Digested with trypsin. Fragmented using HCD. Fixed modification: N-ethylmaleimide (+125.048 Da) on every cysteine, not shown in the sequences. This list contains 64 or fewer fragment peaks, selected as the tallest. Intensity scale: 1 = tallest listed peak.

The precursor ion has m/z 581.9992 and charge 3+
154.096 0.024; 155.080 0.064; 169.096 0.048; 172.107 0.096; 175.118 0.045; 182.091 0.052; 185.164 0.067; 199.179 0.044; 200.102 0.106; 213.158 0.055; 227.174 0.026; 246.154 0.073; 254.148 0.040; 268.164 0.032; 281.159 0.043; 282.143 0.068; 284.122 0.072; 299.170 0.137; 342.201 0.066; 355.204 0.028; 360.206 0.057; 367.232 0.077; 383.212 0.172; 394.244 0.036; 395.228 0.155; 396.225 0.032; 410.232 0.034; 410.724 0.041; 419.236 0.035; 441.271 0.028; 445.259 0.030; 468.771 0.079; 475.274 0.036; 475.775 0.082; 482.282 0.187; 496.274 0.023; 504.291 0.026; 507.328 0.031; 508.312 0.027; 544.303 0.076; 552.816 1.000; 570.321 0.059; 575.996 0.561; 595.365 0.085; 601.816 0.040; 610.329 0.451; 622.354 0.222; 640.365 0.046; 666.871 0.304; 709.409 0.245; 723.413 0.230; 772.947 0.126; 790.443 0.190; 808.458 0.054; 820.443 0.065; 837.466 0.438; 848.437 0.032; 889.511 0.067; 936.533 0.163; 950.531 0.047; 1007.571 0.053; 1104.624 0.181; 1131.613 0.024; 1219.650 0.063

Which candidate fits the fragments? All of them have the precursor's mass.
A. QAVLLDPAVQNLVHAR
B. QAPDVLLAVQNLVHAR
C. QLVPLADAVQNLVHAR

Answer: A, QAVLLDPAVQNLVHAR.

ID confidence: secure
Fragment assignments: y1 +R (175.118), y2 +A (246.154), y3 +H (383.212), y4 +V (482.282), y5 +L (595.365), y6 +N (709.409), y6²⁺ (355.204), y7 +Q (837.466), y7²⁺ (419.236), y8 +V (936.533), y8²⁺ (468.771), y9 +A (1007.571), y9²⁺ (504.291), y10 +P (1104.624), y10²⁺ (552.816), y11 +D (1219.650), y11²⁺ (610.329), y12²⁺ +L (666.871), y13²⁺ +L (723.413), y14²⁺ +V (772.947), b2 +QA (200.102), b3 +V (299.170), b6 +LLD (640.365), b8 +PA (808.458), y7-NH3 (820.443), y7-NH3²⁺ (410.724), y10-NH3²⁺ (544.303), y11-NH3²⁺ (601.816), b2-H2O (182.091), b3-H2O (281.159), b3-NH3 (282.143), b4-H2O (394.244), b4-NH3 (395.228), b5-H2O (507.328), b5-NH3 (508.312), b6-H2O (622.354), b8-H2O (790.443), b9-H2O (889.511), b11-H2O (1131.613), a2 (172.107), parent-H2O³⁺ (575.996), internal PA (169.096), internal VL-CO (185.164), internal LL-CO (199.179), internal VL (213.158), internal LL (227.174), internal PAV (268.164), internal DPA (284.122), internal LLD (342.201), internal PAVQ (396.225), internal VLLD (441.271)